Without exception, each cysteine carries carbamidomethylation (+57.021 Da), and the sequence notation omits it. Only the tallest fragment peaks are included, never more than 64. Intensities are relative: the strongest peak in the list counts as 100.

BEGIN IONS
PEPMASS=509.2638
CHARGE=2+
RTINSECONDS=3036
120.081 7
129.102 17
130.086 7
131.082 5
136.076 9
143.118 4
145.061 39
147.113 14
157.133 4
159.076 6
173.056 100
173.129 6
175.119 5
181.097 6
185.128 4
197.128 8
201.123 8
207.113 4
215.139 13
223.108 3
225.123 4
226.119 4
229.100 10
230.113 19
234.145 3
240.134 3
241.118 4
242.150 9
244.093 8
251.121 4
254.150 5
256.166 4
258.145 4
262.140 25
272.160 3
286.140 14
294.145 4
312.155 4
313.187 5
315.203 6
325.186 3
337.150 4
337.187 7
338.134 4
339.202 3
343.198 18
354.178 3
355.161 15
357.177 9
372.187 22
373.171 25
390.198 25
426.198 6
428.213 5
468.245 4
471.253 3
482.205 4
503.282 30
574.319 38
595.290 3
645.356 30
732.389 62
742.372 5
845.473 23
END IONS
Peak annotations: 147.113 is y1; 262.140 is y2; 390.198 is y3; 503.282 is y4; 574.319 is y5; 645.356 is y6; 732.389 is y7; 845.473 is y8; 173.056 is b1; 286.140 is b2; 373.171 is b3; 129.102 is y1-H2O; 130.086 is y1-NH3; 372.187 is y3-H2O; 355.161 is b3-H2O; 426.198 is b4-H2O; 145.061 is a1; 258.145 is a2; 131.082 is int. SA-CO; 157.133 is int. AL-CO; 159.076 is int. SA; 173.129 is int. LS-CO; 185.128 is int. AL; 201.123 is int. LS; 230.113 is int. SAA; 242.150 is int. LQ; 244.093 is int. QD; 254.150 is int. LSA-H2O; 256.166 is int. AAL; 272.160 is int. LSA; 313.187 is int. ALQ; 343.198 is int. LSAA; 357.177 is int. LQD; 428.213 is int. ALQD
Proposed peptide: (+43.01)-ELSAALQDK
Match confidence: 99%
Elemental formula: C42H72N12O17
Mass error: -0.8 ppm
Backbone bonds with an ion: 8 of 8
From protein: Nuclear mitotic apparatus protein 1 (NUMA1, Q14980)
Location: 365-373
Precursor neutral mass: 1016.513 Da
Order taken from the database: none

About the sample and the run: Sample: Homo sapiens. Sample details: clinical group: histologically normal; time: adult; material: CD4+ T cells; extract: basic reversed-phase peptide fractionation; method: basic reversed-phase fractionation, LTQ Orbitrap Elite; fraction: 22. Cleavage enzyme: trypsin. The data were collected using HCD fragmentation.